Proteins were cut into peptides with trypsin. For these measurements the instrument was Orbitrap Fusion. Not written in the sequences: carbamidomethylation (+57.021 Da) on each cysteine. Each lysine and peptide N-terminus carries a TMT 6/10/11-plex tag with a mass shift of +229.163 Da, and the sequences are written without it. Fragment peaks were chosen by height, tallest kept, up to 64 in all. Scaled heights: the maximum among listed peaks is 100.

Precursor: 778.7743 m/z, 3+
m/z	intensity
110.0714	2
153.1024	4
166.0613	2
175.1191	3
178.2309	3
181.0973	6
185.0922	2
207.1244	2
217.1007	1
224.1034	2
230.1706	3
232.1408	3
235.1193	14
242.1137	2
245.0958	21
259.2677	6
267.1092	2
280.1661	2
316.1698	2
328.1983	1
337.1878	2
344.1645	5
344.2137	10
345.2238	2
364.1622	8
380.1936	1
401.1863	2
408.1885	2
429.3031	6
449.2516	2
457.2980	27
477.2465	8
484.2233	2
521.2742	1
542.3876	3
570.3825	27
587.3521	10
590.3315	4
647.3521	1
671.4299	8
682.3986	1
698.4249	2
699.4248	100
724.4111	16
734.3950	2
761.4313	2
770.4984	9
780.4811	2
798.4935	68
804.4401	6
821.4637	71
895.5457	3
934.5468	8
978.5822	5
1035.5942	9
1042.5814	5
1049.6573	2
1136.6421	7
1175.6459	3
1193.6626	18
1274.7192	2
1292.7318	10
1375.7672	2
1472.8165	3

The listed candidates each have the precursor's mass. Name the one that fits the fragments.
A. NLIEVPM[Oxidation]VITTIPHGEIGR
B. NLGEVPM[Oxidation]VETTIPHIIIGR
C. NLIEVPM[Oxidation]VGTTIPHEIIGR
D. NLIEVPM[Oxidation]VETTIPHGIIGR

(C)

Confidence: confident
Peak assignments: y1 175.1191; y2 232.1408; y3 345.2238; y5 587.3521; y6 724.4111; y7 821.4637; y8 934.5468; y9 1035.5942; y10 1136.6421; y11 1193.6626; y12 1292.7318; b1 344.2137; b2 457.2980; b3 570.3825; b4 699.4248; b5 798.4935; b6 895.5457; b7 1042.5814; y3-NH3 328.1983; y7-NH3 804.4401; y11-H2O 1175.6459; y12-H2O 1274.7192; y13-CH4SO 1375.7672; y14-CH4SO 1472.8165; b4-NH3 682.3986; b5-H2O 780.4811; b7-CH4SO 978.5822; a2 429.3031; a3 542.3876; a4 671.4299; a5 770.4984; internal PH-CO 207.1244; internal PM[Oxidation]-CO 217.1007; internal PH 235.1193; internal PM[Oxidation] 245.0958; internal HE 267.1092; internal VPM[Oxidation] 344.1645; internal PHE 364.1622; internal HEI 380.1936; internal PM[Oxidation]VG 401.1863; internal TIPH 449.2516; internal IPHE 477.2465; internal PHEII 590.3315; internal PHEIIG 647.3521; Imm-H 110.0714; intact tag 230.1706